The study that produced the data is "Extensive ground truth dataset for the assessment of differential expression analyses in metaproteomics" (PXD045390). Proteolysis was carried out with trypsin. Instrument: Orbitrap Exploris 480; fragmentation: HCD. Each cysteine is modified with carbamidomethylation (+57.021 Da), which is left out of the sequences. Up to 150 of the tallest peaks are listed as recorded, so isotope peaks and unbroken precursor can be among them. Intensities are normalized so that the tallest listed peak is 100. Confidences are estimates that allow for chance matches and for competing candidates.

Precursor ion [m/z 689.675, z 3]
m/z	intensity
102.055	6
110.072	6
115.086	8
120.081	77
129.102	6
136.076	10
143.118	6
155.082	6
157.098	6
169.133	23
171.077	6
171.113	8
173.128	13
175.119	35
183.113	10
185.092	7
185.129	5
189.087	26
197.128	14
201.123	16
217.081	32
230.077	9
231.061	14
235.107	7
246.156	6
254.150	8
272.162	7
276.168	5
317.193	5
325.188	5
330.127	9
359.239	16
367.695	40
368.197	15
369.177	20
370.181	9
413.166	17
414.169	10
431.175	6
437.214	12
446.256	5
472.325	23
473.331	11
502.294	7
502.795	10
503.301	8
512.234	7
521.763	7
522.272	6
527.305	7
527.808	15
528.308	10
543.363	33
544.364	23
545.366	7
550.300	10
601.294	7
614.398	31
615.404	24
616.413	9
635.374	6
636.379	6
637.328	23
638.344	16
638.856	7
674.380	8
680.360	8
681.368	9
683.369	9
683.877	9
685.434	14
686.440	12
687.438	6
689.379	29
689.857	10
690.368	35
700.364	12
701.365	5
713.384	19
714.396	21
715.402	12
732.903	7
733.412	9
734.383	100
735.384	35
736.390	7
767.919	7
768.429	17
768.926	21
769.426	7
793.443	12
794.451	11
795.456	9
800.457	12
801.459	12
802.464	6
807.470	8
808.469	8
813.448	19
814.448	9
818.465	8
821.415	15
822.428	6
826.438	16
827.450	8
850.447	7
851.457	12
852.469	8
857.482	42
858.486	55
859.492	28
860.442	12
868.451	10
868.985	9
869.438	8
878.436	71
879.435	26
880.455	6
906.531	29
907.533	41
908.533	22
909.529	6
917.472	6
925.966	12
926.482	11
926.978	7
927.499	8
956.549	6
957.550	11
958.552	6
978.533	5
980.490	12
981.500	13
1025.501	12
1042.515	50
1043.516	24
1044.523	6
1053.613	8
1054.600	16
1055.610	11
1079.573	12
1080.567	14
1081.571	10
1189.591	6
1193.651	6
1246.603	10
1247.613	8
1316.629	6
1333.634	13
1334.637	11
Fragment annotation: 102.055: imm(E) | 120.081: imm(F) | 175.119: y1 | 189.087: a2 | 217.081: b2 | 367.695: y6²⁺ | 368.197: y6²⁺ isotope | 437.214: y3 | 521.763: b9²⁺ | 550.300: y4 | 601.294: b5 | 637.328: y5 | 700.364: b6 | 701.365: b6 isotope | 734.383: y6 | 735.384: y6 isotope | 736.390: y6 2nd isotope | 813.448: b7 | 814.448: b7 isotope | 821.415: y7 | 869.438: y15²⁺ | 878.436: y8 | 879.435: y8 isotope | 917.472: y16-NH3²⁺ | 925.966: y16²⁺ | 927.499: b8 | 981.500: y17-H2O²⁺ | 1025.501: y9 | 1042.515: b9 | 1043.516: b9 isotope | 1044.523: b9 2nd isotope | 1189.591: b10 | 1246.603: b11 | 1247.613: b11 isotope | 1316.629: b12-NH3 | 1333.634: b12 | 1334.637: b12 isotope
Peptide call: SEIDRVLNDFGSPSIFDR (prob. 99%)
Modifications: none
Calculated mass: 2066.0069 Da
Share of listed intensity explained: 36%
Cleavages seen: 14 of 17
From protein: Small heat shock protein (hspF, Q1MI33)
Residues: 53-70
Organism: Rhizobium johnstonii
Precursor neutral mass: 2066.003 Da